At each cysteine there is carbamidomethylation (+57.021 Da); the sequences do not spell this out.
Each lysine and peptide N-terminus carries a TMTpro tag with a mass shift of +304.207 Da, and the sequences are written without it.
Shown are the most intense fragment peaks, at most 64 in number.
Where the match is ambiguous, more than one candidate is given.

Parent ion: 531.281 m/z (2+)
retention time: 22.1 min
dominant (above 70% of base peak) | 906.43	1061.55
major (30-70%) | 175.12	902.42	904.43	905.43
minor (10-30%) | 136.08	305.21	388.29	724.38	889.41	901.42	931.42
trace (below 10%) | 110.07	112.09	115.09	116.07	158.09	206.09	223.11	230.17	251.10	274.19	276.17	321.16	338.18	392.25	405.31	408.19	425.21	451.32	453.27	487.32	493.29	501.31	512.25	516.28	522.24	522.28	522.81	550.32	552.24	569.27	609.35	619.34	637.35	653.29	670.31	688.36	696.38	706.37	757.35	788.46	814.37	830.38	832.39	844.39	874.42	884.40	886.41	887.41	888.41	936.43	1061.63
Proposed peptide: STGSSYR
Confidence: 99%
Calculated mass: 1060.5474 Da | Matched intensity: 37% | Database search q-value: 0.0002 | Taxon: Mus musculus
Explained peaks: [(112.09, "Imm-R-NH3"), (136.08, "Imm-Y"), (158.09, "y1-NH3"), (175.12, "y1"), (305.21, "cleaved tag"), (321.16, "y2-NH3"), (338.18, "y2"), (392.25, "b1"), (408.19, "y3-NH3"), (425.21, "y3"), (493.29, "b2"), (512.25, "y4"), (522.28, "prec-H2O^2+"), (550.32, "b3"), (552.24, "y5-NH3"), (569.27, "y5"), (609.35, "a4"), (619.34, "b4-H2O"), (637.35, "b4"), (653.29, "y6-NH3"), (670.31, "y6"), (696.38, "a5"), (706.37, "b5-H2O"), (724.38, "b5"), (1061.55, "prec")]

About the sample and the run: Taxon: Mus musculus. The peptides result from digestion with trypsin. The measurements were made on Orbitrap Fusion Lumos.